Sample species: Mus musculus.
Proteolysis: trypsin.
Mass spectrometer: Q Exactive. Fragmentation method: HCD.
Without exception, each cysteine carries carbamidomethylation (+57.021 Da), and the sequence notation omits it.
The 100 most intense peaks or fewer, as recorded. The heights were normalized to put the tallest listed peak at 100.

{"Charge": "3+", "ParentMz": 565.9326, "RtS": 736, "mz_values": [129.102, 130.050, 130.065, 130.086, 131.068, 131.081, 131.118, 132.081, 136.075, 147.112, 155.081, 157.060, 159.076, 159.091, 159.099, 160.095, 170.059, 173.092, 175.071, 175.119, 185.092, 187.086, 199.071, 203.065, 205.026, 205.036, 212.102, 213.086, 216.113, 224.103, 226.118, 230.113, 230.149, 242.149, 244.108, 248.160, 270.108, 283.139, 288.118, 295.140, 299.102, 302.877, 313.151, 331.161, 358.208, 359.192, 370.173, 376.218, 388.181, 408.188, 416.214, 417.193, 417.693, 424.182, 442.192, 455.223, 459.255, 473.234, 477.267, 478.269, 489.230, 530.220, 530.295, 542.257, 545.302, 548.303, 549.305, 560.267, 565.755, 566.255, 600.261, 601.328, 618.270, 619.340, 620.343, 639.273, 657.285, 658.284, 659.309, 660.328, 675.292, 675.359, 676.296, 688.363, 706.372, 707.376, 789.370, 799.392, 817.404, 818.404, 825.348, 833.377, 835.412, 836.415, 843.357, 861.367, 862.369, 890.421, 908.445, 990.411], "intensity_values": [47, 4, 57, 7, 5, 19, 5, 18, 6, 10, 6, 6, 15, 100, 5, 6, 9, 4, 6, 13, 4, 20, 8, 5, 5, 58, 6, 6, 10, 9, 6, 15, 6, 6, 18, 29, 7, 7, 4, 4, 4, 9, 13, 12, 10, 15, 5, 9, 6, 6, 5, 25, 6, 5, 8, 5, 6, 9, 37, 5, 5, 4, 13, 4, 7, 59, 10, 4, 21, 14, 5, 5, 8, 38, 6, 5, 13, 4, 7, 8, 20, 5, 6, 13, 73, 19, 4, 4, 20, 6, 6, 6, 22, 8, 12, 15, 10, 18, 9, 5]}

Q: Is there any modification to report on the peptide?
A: No modifications to list.

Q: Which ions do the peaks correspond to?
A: 147.112: y1, 248.160: y2, 376.218: y3, 477.267: y4, 548.303: y5, 619.340: y6, 706.372: y7, 835.412: y8, 203.065: b2, 331.161: b3, 388.181: b4, 489.230: b5, 618.270: b6, 675.292: b7, 861.367: b8, 990.411: b9, 129.102: y1-18, 130.086: y1-17, 230.149: y2-18, 358.208: y3-18, 359.192: y3-17, 459.255: y4-18, 530.295: y5-18, 601.328: y6-18, 688.363: y7-18, 817.404: y8-18, 313.151: b3-18, 370.173: b4-18, 600.261: b6-18, 657.285: b7-18, 843.357: b8-18, 530.220: b10-18^2+, 175.071: a2, 833.377: a8, 131.081: internal-GT-28, 155.081: internal-AT-18, 159.076: internal-GT, 173.092: internal-AT, 212.102: internal-TQ-18, 216.113: internal-GW-28, 230.113: internal-TQ, 244.108: internal-GW, 270.108: internal-GTE-18, 288.118: internal-GTE, 416.214: internal-KGTE, 159.091: immonium W, 160.095: immonium W iso1, 478.269: y4 iso1, 549.305: y5 iso1, 620.343: y6 iso1, 658.284: b7-18 iso1, 676.296: b7 iso1, 707.376: y7 iso1, 818.404: y8-18 iso1, 836.415: y8 iso1, 862.369: b8 iso1

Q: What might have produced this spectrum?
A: {"SDKGTEGWESAATQTK": "near certain, 99%"}

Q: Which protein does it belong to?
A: Trinucleotide repeat-containing gene 6B protein (Tnrc6b, Q8BKI2), residues 683 to 698.